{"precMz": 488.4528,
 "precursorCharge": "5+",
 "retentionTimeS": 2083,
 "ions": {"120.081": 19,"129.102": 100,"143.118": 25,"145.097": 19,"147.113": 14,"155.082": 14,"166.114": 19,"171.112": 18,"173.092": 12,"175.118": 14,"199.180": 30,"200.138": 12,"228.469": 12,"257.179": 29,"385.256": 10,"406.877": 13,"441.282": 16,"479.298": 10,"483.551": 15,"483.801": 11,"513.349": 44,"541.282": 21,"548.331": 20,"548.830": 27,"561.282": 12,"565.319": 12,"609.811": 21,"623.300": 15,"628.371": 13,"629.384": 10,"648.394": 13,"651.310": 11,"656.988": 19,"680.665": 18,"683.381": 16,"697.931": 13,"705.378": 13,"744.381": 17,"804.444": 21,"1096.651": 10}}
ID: LLATATAN(+0.98)GHGLKGNDESAGLDRR
Confidence: low, 45%
Labelled peaks:
| m/z | ion |
|---|---|
| 166.114 | y2++ |
| 175.118 | y1+ |
| 199.180 | a2+ |
| 561.282 | y16+++ |
| 623.300 | y18+++ |
| 656.988 | y19+++ |
| 680.665 | y20+++ |
| 744.381 | y14++ |

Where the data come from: The material is from Homo sapiens. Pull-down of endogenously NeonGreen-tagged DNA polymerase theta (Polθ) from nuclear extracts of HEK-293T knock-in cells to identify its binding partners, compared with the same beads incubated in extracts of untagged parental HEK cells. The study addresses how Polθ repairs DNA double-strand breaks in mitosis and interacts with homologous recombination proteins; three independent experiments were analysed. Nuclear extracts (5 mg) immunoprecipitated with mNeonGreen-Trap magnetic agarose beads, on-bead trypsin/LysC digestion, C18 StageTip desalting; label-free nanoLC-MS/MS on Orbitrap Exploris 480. Cleavage enzyme: trypsin. Peptides were fragmented with HCD and the spectra were recorded on Orbitrap Exploris 480.